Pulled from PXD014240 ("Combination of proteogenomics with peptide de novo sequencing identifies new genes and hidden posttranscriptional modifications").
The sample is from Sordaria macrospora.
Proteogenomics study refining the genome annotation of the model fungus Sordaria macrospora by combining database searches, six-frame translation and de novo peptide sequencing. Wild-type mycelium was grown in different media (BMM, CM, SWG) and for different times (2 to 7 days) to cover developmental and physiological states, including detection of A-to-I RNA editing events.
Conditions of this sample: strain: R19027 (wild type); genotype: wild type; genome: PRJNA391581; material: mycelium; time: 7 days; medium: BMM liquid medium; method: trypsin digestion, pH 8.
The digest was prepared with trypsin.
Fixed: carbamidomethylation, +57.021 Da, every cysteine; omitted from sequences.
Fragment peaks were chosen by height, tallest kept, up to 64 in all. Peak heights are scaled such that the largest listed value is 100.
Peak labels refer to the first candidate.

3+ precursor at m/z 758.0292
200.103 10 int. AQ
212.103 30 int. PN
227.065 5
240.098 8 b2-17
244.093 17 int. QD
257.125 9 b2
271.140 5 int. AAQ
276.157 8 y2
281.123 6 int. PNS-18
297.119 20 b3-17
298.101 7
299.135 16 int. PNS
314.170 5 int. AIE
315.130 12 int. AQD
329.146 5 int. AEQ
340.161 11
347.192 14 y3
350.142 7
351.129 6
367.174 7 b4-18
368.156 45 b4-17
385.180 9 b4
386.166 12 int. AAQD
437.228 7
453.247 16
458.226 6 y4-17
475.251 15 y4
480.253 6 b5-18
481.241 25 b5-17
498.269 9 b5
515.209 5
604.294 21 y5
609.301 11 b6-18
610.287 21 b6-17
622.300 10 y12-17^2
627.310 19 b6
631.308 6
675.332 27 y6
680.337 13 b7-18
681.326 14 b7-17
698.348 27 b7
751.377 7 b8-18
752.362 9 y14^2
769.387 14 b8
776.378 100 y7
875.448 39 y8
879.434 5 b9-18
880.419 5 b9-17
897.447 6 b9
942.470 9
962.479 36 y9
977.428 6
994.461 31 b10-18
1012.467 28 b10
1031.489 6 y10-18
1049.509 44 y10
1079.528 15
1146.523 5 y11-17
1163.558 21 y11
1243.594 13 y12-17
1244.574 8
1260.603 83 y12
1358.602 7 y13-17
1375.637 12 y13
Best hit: QQGAIEAAQDPNSSVTAEQAEK (0.99)
Elemental formula: C92H150N28O39 | Mass error: +1.9 ppm | Intensity explained: 90% | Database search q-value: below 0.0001 | From protein: Tricalbin (SMACR_02980, A0A8S8ZX74) | Organism: Sordaria macrospora | Observed mass: 2271.066 Da | Order not fixed by the main ion series: G3-A4, E21-K22